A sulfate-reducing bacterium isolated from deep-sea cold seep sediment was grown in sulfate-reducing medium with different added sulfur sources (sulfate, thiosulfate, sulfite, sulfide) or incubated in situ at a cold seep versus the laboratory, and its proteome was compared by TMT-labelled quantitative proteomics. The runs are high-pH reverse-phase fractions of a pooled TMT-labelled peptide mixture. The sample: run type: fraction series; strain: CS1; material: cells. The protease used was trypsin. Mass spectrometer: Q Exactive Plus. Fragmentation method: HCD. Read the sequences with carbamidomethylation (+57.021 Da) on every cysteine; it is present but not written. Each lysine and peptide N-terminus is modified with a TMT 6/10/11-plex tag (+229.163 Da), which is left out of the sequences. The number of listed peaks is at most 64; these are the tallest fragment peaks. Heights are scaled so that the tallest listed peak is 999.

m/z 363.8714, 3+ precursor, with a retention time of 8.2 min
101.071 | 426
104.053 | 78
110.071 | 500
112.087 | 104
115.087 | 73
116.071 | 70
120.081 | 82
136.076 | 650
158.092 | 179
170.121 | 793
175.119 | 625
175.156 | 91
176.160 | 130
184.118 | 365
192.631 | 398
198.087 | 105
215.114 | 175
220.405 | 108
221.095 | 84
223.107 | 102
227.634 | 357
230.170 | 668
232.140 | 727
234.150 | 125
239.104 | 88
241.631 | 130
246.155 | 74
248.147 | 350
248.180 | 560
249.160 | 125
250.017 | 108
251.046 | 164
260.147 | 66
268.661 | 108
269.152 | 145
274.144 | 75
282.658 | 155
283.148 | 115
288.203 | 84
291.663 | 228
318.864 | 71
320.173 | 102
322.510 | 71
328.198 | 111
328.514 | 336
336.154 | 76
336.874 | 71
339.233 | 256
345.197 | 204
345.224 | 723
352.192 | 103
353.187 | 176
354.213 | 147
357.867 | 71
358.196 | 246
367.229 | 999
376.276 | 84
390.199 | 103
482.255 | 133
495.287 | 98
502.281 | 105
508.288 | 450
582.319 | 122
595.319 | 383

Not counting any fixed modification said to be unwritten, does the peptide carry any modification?
None.

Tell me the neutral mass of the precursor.
Result 1088.592 Da; calc: (m/z − 1.00728) × 3.

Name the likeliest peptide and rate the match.
HQSYIGR - 99%

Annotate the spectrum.
  101.071 immonium Q
  110.071 immonium H
  112.087 immonium R-NH3
  136.076 immonium Y
  158.092 y1-NH3
  175.119 y1
  184.118 b1++
  215.114 y2-NH3
  230.170 whole tag
  232.140 y2
  248.147 b2++
  282.658 b3-H2O++
  283.148 b3-NH3++
  291.663 b3++
  328.198 y3-NH3
  339.233 a1
  345.224 y3
  353.187 y6-H2O++
  357.867 precursor-H2O+++
  358.196 precursor-NH3+++
  367.229 b1
  495.287 b2
  508.288 y4
  582.319 b3
  595.319 y5

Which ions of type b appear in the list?
b1, b2 and b3.

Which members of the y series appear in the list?
y1, y2, y3, y4 and y5.